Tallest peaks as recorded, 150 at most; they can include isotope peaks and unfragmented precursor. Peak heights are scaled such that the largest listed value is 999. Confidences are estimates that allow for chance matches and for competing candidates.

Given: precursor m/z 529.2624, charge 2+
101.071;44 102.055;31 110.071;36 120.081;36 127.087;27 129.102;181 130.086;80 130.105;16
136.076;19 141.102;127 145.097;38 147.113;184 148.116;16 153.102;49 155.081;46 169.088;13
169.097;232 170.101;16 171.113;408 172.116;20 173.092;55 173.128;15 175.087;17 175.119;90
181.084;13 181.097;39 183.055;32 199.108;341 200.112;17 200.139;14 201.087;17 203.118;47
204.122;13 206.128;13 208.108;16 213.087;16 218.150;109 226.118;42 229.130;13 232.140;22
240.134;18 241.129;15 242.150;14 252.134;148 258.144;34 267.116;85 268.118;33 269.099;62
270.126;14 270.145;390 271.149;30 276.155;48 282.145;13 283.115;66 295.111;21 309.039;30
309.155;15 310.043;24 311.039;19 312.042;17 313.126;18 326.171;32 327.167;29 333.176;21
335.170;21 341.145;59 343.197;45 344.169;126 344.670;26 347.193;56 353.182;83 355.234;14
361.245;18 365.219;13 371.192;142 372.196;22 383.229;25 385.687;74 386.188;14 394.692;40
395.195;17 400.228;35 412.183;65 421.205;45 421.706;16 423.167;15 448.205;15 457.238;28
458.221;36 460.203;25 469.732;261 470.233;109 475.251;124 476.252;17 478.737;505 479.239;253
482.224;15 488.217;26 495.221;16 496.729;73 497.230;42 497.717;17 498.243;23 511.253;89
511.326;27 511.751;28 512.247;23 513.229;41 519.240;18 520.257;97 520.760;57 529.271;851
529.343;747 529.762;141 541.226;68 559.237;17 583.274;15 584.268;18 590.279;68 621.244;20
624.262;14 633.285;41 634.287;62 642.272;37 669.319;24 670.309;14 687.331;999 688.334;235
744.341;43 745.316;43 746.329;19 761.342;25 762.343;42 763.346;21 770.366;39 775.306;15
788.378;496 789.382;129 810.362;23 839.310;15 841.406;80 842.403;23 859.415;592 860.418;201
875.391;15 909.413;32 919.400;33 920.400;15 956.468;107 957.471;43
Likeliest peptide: TPATPDQAEK [0.99]
Modifications: none | Formula: C44H72N12O18 | Monoisotopic mass: 1056.5088 Da | Error: +1.4 ppm | Share of listed intensity explained: 66% | Backbone bonds with an ion: 9 of 9 | Measured neutral mass: 1056.510 Da
Marked peaks: {"101.07": "imm Q", "102.06": "imm E", "129.10": "y1-H2O", "130.09": "y1-NH3", "130.11": "y1-H2O M+1", "141.10": "internal-PA-CO", "145.10": "internal-AT-CO", "147.11": "y1", "148.12": "y1 M+1", "155.08": "internal-AT-H2O", "169.10": "internal-PA", "170.10": "internal-PA M+1", "171.11": "a2", "172.12": "a2 M+1", "173.09": "internal-AT", "181.10": "b2-H2O", "199.11": "b2", "200.11": "b2 M+1", "201.09": "internal-AE", "213.09": "internal-PD", "242.15": "a3", "252.13": "b3-H2O", "258.14": "y2-H2O", "270.15": "b3", "271.15": "b3 M+1", "276.16": "y2", "341.15": "internal-PDQ", "343.20": "a4", "344.17": "y6 2+", "344.67": "y6 2+ M+1", "347.19": "y3", "353.18": "b4-H2O", "371.19": "b4", "372.20": "b4 M+1", "385.69": "y7-H2O 2+", "386.19": "y7-H2O 2+ M+1", "394.69": "y7 2+", "395.20": "y7 2+ M+1", "412.18": "internal-PDQA", "421.21": "y8-H2O 2+", "421.71": "y8-H2O 2+ M+1", "457.24": "y4-H2O", "458.22": "y4-NH3", "469.73": "y9-H2O 2+", "470.23": "y9-H2O 2+ M+1", "475.25": "y4", "476.25": "y4 M+1", "478.74": "y9 2+", "479.24": "y9 2+ M+1", "482.22": "internal-PATPD", "520.26": "precursor-H2O 2+", "520.76": "precursor-H2O 2+ M+1", "541.23": "internal-PDQAE", "583.27": "b6", "590.28": "y5", "669.32": "y6-H2O", "670.31": "y6-NH3", "687.33": "y6", "688.33": "y6 M+1", "770.37": "y7-H2O", "788.38": "y7", "789.38": "y7 M+1", "841.41": "y8-H2O", "842.40": "y8-H2O M+1", "859.42": "y8", "860.42": "y8 M+1", "956.47": "y9", "957.47": "y9 M+1"}
Likely interfering peptide: M[Oxidation]FQNADDAK (2+, m/z 528.23): y2 218.15, b2 295.11, y3 333.18, b3 423.17, y4 448.21, y5 519.24, y6 633.29, y7 761.34

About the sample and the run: The digesting enzyme was trypsin. Instrument used: Orbitrap Exploris 480. Fragmentation used: HCD.